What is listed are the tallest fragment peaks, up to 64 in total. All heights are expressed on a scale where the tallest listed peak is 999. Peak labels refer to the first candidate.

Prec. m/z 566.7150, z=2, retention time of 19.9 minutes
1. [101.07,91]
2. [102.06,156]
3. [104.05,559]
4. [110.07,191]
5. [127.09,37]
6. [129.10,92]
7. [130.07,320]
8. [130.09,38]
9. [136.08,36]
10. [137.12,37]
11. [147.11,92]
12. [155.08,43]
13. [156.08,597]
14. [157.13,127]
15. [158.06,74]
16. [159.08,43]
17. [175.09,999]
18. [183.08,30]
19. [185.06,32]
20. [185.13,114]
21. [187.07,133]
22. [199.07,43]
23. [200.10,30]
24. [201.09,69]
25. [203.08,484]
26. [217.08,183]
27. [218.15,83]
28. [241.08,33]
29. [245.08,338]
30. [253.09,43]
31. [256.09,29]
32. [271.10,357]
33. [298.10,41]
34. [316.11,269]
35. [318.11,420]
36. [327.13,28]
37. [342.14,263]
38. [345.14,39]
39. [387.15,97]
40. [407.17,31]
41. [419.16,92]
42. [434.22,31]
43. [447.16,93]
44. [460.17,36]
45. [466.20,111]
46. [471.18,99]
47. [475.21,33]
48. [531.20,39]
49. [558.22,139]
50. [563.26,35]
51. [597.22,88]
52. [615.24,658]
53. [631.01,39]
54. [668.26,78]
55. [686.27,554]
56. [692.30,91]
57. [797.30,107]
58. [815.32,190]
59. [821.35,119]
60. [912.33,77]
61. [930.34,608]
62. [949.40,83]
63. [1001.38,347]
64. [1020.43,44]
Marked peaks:
imm. E	102.06
imm. M	104.05
imm. H	110.07
y_1	156.08
internal AD-CO	159.08
a_2	175.09
internal EA-H2O	183.08
internal AD	187.07
internal SE-H2O	199.07
internal EA	201.09
b_2	203.08
internal SE	217.08
internal DE	245.08
y_2-H2O	253.09
y_2	271.10
internal ADE-H2O	298.10
internal ADE	316.11
b_3	318.11
y_3	342.14
internal EAGS	345.14
internal ADEA	387.15
a_4	419.16
b_4	447.16
y_4	471.18
y_5	558.22
y_6-H2O	597.22
y_6	615.24
y_7-H2O	668.26
y_7	686.27
y_8-H2O	797.30
y_8	815.32
y_9-H2O	912.33
y_9	930.34
y_10	1001.38
Best hit: MADEAGSEADH
Reliability: 99%
PTMs: none
Chemical formula: C43H65N13O21S
Calculated monoisotopic mass: 1131.4139 Da
Matched intensity: 81%
Cleavages seen: 10 of 10
Source protein: Fibrinogen alpha chain (FGA, P02671)
Location: 603-613
Observed mass: 1131.415 Da
Residues the ladder does not order: none

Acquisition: The sample derives from Homo sapiens. Conditions of this sample: material: formalin-fixed paraffin-embedded tumor tissue; clinical group: diffuse large B-cell lymphoma; mixed: patient tumor and super-SILAC cell line standard; extract: tryptic peptides, strong anion exchange fractionation. Fragmentation type: HCD.